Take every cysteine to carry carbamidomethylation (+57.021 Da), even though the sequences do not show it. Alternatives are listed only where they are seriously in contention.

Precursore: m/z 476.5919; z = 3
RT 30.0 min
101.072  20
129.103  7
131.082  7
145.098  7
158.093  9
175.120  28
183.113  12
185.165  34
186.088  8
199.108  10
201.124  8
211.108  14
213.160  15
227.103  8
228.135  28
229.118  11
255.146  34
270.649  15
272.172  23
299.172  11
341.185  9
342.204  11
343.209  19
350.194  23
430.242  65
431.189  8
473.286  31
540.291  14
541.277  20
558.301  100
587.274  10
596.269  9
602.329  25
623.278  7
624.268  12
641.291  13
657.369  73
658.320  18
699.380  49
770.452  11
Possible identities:
1. LNASSNALVQSAPR: 0.99
Chemical formula: C59H102N20O21 | Monoisotopic mass: 1426.7528 Da | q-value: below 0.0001 | Observed mass: 1426.754 Da | Stretches of unproven order: L1-N2, S4-N6
Peaks accounted for:
101.072  20 [imm(Q)]
129.103  7 [n/a]
131.082  7 [n/a]
145.098  7 [n/a]
158.093  9 [y1-NH3+]
175.120  28 [y1+]
183.113  12 [n/a]
185.165  34 [internal-LV-CO]
186.088  8 [internal-NA]
199.108  10 [n/a]
201.124  8 [n/a]
211.108  14 [b2-NH3+]
213.160  15 [internal-LV]
227.103  8 [n/a]
228.135  28 [b2+]
229.118  11 [n/a]
255.146  34 [y2-NH3+]
270.649  15 [y5-H2O++]
272.172  23 [y2+]
299.172  11 [b3+]
341.185  9 [n/a]
342.204  11 [n/a]
343.209  19 [y3+]
350.194  23 [n/a]
430.242  65 [y4+]
431.189  8 [n/a]
473.286  31 [n/a]
540.291  14 [y5-H2O+]
541.277  20 [y5-NH3+]
558.301  100 [y5+]
587.274  10 [b6+]
596.269  9 [n/a]
602.329  25 [n/a]
623.278  7 [n/a]
624.268  12 [n/a]
641.291  13 [b7-NH3+]
657.369  73 [y6+]
658.320  18 [b7+]
699.380  49 [n/a]
770.452  11 [y7+]

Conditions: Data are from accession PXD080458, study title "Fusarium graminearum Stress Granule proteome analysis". Origin (species): Fusarium graminearum. Sample conditions: extract: stress granule-enriched fraction. Digested with trypsin. The data come from Q Exactive.